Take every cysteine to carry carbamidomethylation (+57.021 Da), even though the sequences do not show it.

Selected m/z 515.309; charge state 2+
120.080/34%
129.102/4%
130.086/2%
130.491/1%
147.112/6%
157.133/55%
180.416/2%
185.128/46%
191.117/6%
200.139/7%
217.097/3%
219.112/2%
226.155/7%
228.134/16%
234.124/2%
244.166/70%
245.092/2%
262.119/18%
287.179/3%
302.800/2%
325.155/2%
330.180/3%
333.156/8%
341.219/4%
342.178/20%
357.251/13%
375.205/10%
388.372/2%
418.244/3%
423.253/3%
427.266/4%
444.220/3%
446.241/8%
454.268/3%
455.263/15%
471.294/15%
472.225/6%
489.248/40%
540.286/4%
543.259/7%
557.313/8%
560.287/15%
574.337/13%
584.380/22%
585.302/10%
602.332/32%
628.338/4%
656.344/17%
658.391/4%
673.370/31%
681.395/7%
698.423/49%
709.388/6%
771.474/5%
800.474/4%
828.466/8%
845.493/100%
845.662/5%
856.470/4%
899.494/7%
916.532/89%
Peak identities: 147.112 [y(1)]; 244.166 [y(2)]; 357.251 [y(3)]; 471.294 [y(4)]; 584.380 [y(5)]; 698.423 [y(6)]; 845.493 [y(7)]; 423.253 [y(7)(2+)]; 916.532 [y(8)]; 185.128 [b(2)]; 446.241 [b(4)]; 673.370 [b(6)]; 129.102 [y(1)-H2O]; 130.086 [y(1)-NH3]; 226.155 [y(2)-H2O]; 454.268 [y(4)-NH3]; 681.395 [y(6)-NH3]; 828.466 [y(7)-NH3]; 899.494 [y(8)-NH3]; 656.344 [b(6)-NH3]; 157.133 [a(2)]; 418.244 [a(4)]; 191.117 [AF-CO internal]; 200.139 [NI-CO internal]; 219.112 [AF internal]; 228.134 [NI internal]; 234.124 [FN-CO internal]; 262.119 [FN internal]; 333.156 [AFN internal]; 341.219 [INI internal]; 342.178 [NIN internal]; 375.205 [FNI internal]; 455.263 [NINI internal]; 489.248 [FNIN internal]; 120.080 [imm. F]
Hits:
#1 IAFNINIPK (prob. 99%)
PTMs: none | Molecular formula: C49H80N12O12 | Calculated monoisotopic mass: 1028.6019 Da | Bond coverage: 8 of 8 | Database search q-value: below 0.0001 | Protein match: Succinate--CoA ligase [ADP-forming] subunit beta (sucC, P66871) | Neutral mass: 1028.603 Da

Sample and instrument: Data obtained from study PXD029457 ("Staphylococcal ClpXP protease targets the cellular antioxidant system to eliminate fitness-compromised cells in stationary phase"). Source species: Staphylococcus aureus. Cleavage enzyme: trypsin. The instrument was Orbitrap Fusion Lumos.